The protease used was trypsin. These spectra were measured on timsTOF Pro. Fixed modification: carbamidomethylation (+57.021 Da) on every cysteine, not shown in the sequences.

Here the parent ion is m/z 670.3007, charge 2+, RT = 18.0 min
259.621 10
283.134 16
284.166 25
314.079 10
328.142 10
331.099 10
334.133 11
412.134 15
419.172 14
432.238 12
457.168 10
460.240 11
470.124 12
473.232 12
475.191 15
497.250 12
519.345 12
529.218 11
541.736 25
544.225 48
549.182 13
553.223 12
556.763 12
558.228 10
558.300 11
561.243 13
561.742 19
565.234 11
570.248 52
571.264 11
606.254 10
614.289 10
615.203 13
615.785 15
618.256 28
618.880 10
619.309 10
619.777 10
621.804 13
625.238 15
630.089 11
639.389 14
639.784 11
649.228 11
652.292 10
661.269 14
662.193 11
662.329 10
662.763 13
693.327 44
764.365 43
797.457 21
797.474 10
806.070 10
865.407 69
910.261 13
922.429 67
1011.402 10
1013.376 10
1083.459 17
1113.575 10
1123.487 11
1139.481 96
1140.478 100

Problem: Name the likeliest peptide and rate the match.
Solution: TVGCGTAFDFHK - confident, 99%

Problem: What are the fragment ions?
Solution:
* 284.166 = y2
* 334.133 = int(AFD)
* 475.191 = b5
* 541.736 = y9^2
* 558.228 = b6-H2O
* 561.243 = y10-H2O^2
* 570.248 = y10^2
* 619.777 = y11^2
* 693.327 = y5
* 764.365 = y6
* 865.407 = y7
* 922.429 = y8
* 1139.481 = y10
* 1140.478 = y10+i

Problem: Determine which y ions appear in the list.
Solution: y2, y5, y6, y7, y8, y9, y10 and y11.

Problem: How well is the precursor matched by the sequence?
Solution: Error -11.8 ppm vs. calculated m/z 670.3086.

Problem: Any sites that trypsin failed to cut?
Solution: Missed cleavages: none.